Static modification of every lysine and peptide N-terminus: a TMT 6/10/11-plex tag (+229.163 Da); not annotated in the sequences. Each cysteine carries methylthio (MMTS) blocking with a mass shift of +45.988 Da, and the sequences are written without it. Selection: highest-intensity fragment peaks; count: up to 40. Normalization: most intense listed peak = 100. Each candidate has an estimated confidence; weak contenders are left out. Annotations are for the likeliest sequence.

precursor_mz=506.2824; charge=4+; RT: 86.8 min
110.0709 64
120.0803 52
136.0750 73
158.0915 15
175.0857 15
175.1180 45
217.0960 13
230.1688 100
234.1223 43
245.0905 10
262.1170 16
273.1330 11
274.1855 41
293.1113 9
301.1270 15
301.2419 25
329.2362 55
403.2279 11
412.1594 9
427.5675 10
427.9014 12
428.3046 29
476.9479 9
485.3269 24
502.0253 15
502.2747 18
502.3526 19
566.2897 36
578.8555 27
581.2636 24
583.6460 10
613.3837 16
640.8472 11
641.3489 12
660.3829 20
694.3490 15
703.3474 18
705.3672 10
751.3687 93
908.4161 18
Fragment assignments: y1 at 175.1180; y2 at 274.1855; y3 at 403.2279; y4 at 566.2897; y5 at 703.3474; y8^2+ at 640.8472; y8^3+ at 427.5675; y9^2+ at 705.3672; b1 at 329.2362; b2 at 428.3046; b3 at 485.3269; b4 at 613.3837; b7^2+ at 578.8555; b8^2+ at 660.3829; b11^3+ at 583.6460; y1-NH3 at 158.0915; a1 at 301.2419; parent-NH3^4+ at 502.0253; internal YH-CO at 273.1330; internal YE at 293.1113; internal YH at 301.1270; imm H at 110.0709; imm Y at 136.0750; tag ion at 230.1688; y8^3+ isotope at 427.9014; parent-NH3^4+ isotope at 502.2747; y8^2+ isotope at 641.3489
Rank 1: VVGQEGKYHYEVR
Probability correct: 99%
Runners-up: -
Chemical formula: C86[13C]8H146N22[15N]2O25 | Error: -4.7 ppm | Intensity explained: 69% | Backbone bonds with an ion: 11 of 12 | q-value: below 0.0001 | Precursor neutral mass: 2021.100 Da | Stretches of unproven order: G6-K7

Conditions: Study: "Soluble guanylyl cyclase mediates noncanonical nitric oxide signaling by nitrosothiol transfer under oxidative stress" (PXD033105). Species in the dataset: Mus musculus and Rattus norvegicus. Digestion of the proteins employed trypsin. The mass spectrometer was Q Exactive HF.